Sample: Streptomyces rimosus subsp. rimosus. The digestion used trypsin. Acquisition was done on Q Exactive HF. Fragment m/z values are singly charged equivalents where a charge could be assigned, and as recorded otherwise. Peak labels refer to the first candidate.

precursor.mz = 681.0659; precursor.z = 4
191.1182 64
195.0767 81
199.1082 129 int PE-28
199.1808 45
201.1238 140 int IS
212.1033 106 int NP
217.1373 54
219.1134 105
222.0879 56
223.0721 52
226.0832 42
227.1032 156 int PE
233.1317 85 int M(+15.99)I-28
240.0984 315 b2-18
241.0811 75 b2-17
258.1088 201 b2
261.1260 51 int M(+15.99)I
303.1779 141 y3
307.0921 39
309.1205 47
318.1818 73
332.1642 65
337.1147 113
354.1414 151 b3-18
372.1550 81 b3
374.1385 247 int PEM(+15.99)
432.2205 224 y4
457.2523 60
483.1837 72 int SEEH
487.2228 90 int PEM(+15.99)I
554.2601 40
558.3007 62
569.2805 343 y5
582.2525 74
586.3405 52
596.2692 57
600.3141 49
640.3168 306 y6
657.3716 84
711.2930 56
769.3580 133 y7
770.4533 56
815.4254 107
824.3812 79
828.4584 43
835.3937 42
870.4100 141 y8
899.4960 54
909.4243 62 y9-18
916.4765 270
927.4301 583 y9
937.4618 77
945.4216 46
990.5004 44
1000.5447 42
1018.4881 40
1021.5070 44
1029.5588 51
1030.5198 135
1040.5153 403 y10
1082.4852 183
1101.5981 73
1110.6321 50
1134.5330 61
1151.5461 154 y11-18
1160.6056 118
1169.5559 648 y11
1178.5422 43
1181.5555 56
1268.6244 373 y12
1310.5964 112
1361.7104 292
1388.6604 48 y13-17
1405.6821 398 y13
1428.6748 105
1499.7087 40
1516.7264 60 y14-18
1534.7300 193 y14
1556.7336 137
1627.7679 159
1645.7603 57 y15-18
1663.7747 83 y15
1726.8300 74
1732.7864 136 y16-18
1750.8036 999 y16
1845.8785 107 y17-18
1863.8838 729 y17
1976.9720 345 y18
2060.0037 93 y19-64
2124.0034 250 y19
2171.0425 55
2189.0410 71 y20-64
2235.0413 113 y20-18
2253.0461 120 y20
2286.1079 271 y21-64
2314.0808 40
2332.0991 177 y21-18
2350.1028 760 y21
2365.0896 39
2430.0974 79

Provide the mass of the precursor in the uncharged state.
It comes to 2720.234 Da, via (m/z − 1.00728) × 4.

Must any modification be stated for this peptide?
Yes, specifically oxidation on M6.

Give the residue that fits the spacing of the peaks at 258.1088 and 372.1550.
For a gap of 114.0462, the match is asparagine (N), with residue mass 114.0429.

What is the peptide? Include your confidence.
EQNPEM(+15.99)IISEEHVELGTEAHEAGR (confident)

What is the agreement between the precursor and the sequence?
The calculated value is m/z 681.0660, and the resulting error is -0.1 ppm.